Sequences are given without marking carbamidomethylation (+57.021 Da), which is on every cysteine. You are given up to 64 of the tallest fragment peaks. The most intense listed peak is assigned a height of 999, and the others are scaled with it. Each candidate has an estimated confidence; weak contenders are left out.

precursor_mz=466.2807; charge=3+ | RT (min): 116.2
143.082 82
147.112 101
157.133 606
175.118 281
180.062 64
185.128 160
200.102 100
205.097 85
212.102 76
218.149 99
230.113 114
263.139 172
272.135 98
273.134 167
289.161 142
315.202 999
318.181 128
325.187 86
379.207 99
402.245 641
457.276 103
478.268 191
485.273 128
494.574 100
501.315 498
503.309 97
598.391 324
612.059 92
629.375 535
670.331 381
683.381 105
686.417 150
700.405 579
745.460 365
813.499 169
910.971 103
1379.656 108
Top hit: AATQLVIAQVLNR
Match probability: 99%
Lower-ranked matches: nothing close
Mods: none | Elemental formula: C61H109N19O18 | Calculated monoisotopic mass: 1395.8198 Da | Error: +0.3 ppm | Intensity explained: 40% | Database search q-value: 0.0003 | Protein: Valine--tRNA ligase (valS, Q6MQK8) | Species: Bdellovibrio bacteriovorus | Observed mass: 1395.820 Da
Peak annotations:
402.245: y3
700.405: y6
629.375: y5
501.315: y4
175.118: y1
813.499: y7
289.161: y2
485.273: b5
683.381: y6-NH3
457.276: a5
272.135: y2-NH3
143.082: b2

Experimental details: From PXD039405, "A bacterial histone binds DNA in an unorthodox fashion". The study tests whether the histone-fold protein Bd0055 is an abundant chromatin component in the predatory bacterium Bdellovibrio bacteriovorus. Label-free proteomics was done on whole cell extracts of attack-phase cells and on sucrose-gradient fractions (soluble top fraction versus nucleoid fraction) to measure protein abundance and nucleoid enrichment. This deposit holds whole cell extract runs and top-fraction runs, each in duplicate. Recorded for this sample: organism: Bdellovibrio bacteriovorus; material: cells; extract: whole cell extract; method: Q Exactive, HCD, 120 min gradient. Protease: trypsin. Dissociation method: HCD.